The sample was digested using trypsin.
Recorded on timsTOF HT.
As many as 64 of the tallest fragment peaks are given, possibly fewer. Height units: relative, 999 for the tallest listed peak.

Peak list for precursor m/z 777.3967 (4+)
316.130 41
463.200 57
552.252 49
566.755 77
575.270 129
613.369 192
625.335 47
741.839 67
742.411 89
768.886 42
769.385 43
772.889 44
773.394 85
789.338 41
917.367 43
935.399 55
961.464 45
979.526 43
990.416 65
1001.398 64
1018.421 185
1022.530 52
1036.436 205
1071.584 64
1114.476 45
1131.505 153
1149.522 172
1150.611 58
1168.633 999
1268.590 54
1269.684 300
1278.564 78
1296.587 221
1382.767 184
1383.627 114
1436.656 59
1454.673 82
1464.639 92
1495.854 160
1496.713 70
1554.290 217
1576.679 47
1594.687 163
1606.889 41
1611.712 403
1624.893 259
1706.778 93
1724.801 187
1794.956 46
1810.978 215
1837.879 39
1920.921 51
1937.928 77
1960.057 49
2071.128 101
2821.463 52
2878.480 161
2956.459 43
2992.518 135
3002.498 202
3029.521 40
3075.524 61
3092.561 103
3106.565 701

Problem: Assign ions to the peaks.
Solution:
mz,ion
316.13,internal-WE
463.20,internal-FWE
566.76,b11-17^2+
575.27,b11^2+
613.37,y6
741.84,b13^2+
742.41,y7
772.89,parent-18^4+
961.46,b17-17^2+
979.53,y18^2+
1018.42,b10-18
1036.44,b10
1071.58,y11
1131.51,b11-18
1149.52,b11
1168.63,y12
1268.59,a12
1269.68,y13
1296.59,b12
1382.77,y14
1495.85,y15
1594.69,b14-17
1606.89,y16-18
1611.71,b14
1624.89,y16
1706.78,b15-18
1724.80,b15
1810.98,y17
1837.88,b16
1920.92,b17-18
2071.13,y19
2821.46,y26
2878.48,y27
2992.52,y28
3106.57,parent

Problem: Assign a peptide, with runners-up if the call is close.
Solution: {"NNGGGHFNHTLFWEILTPGGSKEPVGNVK": 0.99}

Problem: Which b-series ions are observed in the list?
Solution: b10, b11, b12, b13, b14, b15 and b16.

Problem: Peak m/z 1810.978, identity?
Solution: It is y17 at m/z 1810.978: the last 17 residues (WEILTPGGSKEPVGNVK), charge 1+.